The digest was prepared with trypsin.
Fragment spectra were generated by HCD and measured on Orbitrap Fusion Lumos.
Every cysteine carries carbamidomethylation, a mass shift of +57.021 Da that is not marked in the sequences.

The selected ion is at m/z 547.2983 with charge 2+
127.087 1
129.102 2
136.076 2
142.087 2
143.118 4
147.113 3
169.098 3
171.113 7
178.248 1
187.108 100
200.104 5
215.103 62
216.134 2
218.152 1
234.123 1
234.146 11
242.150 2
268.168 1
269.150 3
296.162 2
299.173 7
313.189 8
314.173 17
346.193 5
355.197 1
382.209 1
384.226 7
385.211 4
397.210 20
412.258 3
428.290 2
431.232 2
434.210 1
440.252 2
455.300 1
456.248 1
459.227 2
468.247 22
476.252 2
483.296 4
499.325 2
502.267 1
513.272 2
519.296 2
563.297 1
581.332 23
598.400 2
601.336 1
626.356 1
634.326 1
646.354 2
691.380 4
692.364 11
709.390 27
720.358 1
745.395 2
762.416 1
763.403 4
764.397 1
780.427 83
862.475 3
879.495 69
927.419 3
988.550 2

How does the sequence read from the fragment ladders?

With a charge of 2+, the precursor at m/z 547.2983 amounts to 1092.582 Da as a neutral molecule.

For the y series, read from the C-terminus and start from water plus a proton (19.018):
y1 147.113: +128.095 = K
y2 234.146: +87.033 = S
y3 397.210: +163.064 = Y
y4 468.247: +71.037 = A
y5 581.332: +113.085 = L/I
y6 709.390: +128.058 = Q
y7 780.427: +71.037 = A
y8 879.495: +99.068 = V
End of the y ladder to MH+: 214.09 = a gap consistent with D + V

Start at 1.007 (a proton) and follow the b series from the N-terminus:
b2 215.103: +214.096 = a gap consistent with D + V
b3 314.173: +99.070 = V
b4 385.211: +71.038 = A
b5 513.272: +128.061 = Q
b6 626.356: +113.084 = L/I

Combined: [214.096]VAQLAYSK. These steps give only the mass of each gap. Any L could be I.

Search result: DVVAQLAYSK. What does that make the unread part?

214.096: DV, 214.095 by calculation
Its calculated mass is 1092.582 Da, and the precursor gives 1092.582.

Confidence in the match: 99%
Peaks accounted for: 129.102 (y1-H2O+), 136.076 (imm(Y)), 143.118 (int(VA-CO)), 147.113 (y1+), 171.113 (int(VA)), 187.108 (a2+), 200.104 (int(AQ)), 215.103 (b2+), 216.134 (y2-H2O+), 234.146 (y2+), 242.150 (int(QL)), 296.162 (b3-H2O+), 299.173 (int(VAQ)), 313.189 (int(AQL)), 314.173 (b3+), 346.193 (y6-H2O++), 355.197 (y6++), 382.209 (y7-NH3++), 384.226 (int(AQLA)), 385.211 (b4+), 397.210 (y3+), 412.258 (int(VAQL)), 440.252 (y8++), 468.247 (y4+), 476.252 (int(QLAY)), 513.272 (b5+), 581.332 (y5+), 626.356 (b6+), 691.380 (y6-H2O+), 692.364 (y6-NH3+), 709.390 (y6+), 762.416 (y7-H2O+), 763.403 (y7-NH3+), 780.427 (y7+), 862.475 (y8-NH3+), 879.495 (y8+)